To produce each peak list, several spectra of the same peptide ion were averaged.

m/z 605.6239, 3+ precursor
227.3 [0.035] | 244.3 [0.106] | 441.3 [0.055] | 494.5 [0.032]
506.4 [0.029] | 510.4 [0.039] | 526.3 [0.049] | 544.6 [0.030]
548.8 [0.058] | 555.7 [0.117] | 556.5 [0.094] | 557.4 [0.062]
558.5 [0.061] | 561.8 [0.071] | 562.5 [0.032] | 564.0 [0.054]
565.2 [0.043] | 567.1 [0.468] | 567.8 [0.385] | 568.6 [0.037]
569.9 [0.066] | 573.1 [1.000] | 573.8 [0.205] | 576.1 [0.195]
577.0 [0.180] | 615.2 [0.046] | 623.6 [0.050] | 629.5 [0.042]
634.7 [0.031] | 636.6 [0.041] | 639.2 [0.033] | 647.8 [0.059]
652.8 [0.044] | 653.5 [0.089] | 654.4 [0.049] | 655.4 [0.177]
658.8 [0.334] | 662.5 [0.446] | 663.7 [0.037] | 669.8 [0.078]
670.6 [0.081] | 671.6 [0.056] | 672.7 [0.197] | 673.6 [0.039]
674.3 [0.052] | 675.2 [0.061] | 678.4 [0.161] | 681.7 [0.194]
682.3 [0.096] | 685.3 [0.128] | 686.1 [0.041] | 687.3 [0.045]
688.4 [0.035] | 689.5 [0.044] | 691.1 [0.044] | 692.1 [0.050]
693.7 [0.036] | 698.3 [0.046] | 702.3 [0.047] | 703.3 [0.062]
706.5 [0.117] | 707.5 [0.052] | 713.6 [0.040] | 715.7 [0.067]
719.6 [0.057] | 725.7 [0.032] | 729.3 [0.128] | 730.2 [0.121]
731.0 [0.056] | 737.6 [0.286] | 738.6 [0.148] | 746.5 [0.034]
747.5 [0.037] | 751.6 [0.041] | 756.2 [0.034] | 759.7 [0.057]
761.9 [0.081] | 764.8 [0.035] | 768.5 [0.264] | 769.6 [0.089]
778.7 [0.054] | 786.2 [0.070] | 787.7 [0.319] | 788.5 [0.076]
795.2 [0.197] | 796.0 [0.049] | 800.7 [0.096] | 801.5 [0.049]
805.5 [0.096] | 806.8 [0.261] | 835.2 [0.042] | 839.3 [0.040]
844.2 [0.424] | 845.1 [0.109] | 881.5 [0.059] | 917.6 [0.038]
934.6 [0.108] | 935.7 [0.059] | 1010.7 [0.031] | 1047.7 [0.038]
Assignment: KIDDSFVEINKDS(+79.97)PK
How sure: 99%
Modifications: phosphorylation on S13
Molecular formula: C76H124N19O30P
Monoisotopic mass: 1813.8499 Da
Intensity explained: 35%
Cleavages seen: 8 of 14
Residues whose order the peaks leave open: S5-F6, N10-S13, P14-K15
Peaks accounted for: 244.3 = y2+; 555.7 = y9++; 573.1 = prec-H3PO4+++; 672.7 = y11++; 678.4 = a6+; 706.5 = b6+; 707.5 = b6+ 13C; 737.6 = b13-H3PO4++; 768.5 = y6+; 769.6 = y6+ 13C; 787.7 = y13++; 795.2 = y14-H3PO4++; 805.5 = b7+; 844.2 = y14++; 881.5 = y7+; 934.6 = b8+; 935.7 = b8+ 13C; 1047.7 = b9+

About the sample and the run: The sample was sourced from Plasmodium falciparum. Fragmentation method: CID. Fragment tolerance: 0.5 m/z.